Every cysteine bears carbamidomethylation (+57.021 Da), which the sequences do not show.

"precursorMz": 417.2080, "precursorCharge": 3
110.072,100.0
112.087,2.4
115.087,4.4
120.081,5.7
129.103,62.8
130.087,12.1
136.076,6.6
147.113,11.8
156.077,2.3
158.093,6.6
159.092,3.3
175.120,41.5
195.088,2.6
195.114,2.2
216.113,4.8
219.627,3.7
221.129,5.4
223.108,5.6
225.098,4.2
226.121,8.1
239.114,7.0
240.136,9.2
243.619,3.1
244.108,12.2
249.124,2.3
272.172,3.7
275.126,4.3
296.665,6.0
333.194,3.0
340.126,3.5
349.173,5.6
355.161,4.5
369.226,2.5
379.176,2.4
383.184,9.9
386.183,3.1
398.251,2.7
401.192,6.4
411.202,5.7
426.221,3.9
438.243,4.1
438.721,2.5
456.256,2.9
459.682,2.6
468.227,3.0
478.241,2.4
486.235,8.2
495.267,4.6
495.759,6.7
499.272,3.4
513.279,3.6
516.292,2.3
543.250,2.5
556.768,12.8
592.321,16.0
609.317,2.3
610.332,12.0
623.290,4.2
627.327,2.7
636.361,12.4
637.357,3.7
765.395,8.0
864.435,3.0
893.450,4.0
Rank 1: HTFLQHHSDK (prob. 0.99)
Monoisotopic mass: 1248.6000 Da
Explained intensity: 47%
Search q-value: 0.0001
Protein match: Platelet-derived growth factor receptor beta (PDGFRB, P09619)
Measured neutral mass: 1248.602 Da
Marked peaks: 110.07 immonium H, 120.08 immonium F, 129.10 y1-H2O, 130.09 y1-NH3, 147.11 y1, 239.11 b2, 243.62 y4++, 340.13 internal HSD, 349.17 y3, 386.18 b3, 411.20 p-H2O+++, 486.24 y4, 499.27 b4, 543.25 b9-H2O++, 609.32 b5-H2O, 623.29 y5, 627.33 b5, 864.44 y7

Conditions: Sample: Homo sapiens. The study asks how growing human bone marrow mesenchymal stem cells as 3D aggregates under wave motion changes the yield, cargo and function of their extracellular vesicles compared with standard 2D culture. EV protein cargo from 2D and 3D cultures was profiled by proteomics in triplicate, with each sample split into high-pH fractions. Enzyme: trypsin. Instrument of acquisition: Q Exactive HF.